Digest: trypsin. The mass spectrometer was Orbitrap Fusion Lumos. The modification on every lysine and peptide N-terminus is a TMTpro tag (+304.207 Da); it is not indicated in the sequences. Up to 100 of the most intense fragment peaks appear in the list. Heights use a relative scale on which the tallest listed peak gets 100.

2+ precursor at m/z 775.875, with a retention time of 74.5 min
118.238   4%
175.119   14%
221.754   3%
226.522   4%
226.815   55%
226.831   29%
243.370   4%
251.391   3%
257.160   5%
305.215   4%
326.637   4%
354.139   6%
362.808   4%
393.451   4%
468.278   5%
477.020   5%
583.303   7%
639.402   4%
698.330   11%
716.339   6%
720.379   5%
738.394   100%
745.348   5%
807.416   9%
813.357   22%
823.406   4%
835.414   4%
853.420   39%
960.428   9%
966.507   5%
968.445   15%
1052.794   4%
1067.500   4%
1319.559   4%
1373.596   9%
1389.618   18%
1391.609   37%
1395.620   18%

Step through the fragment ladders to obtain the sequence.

The neutral mass is 1549.735 Da for the 2+ precursor at m/z 775.875.

The y ions, taken from the C-terminus, build up from water plus a proton (19.018):
y1 175.119: +156.101 = R
y ion 738.394: +563.275 = an unread stretch
y ion 853.420: +115.026 = a mass that would fit D
y ion 968.445: +115.025 = D
Beyond the last y ion, up to the whole peptide (MH+): 582.30 = a gap that fits D + Y, or F + M, or M + M(+15.99), after taking off the terminal +304.21 (order open)

b series, read from the N-terminus, beginning at a proton (1.007):
b1 468.278: +467.271 = Y with the terminal +304.21
b2 583.303: +115.025 = D
b3 698.330: +115.027 = D
b4 813.357: +115.027 = a mass that would fit D
b5 960.428: +147.071 = F

Between the cleavages of b 960.428 and y 175.119, by the precursor mass: 416.20 = an unread stretch

Partial sequence: YDD<115.027>F<416.20>R.

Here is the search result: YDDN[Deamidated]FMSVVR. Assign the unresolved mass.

115.027: N[Deamidated], 115.027 by calculation
416.20: MSVV, 416.209 by calculation
The whole peptide comes to 1549.741 Da, against 1549.735 measured.

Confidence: 0.99
Fragment assignments: y6 (738.394) | y7 (853.420) | b4 (813.357) | y8 (968.445) | y1 (175.119) | b3 (698.330) | b5 (960.428) | b2 (583.303) | y6-H2O (720.379) | y2-NH3 (257.160) | b1 (468.278) | y7-H2O (835.414) | intact tag (305.215)